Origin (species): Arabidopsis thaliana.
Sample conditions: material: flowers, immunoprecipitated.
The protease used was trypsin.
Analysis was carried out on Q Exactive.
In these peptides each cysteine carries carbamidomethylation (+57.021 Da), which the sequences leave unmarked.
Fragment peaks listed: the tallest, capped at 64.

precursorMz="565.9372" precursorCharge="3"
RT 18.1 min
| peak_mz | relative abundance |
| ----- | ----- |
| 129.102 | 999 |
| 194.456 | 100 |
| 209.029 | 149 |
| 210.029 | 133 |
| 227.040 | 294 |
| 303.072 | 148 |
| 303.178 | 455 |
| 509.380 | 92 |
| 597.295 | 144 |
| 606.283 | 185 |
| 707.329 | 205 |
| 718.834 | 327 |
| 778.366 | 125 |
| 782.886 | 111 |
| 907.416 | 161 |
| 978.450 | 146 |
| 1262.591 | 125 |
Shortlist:
1. MKGGESKAEATSTDQR - very high
Modifications: none | Calculated mass: 1694.7894 Da | Precursor mass error: +0.2 ppm | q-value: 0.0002 | Measured neutral mass: 1694.790 Da
Peak annotations:
y2 +QR: 303.178
y5 +STD: 606.283
y6 +T: 707.329
y7 +A: 778.366
y8 +E: 907.416
y9 +A: 978.450
y11 2+ +SK: 597.295
y14 2+ +GGE: 718.834
y15 2+ +K: 782.886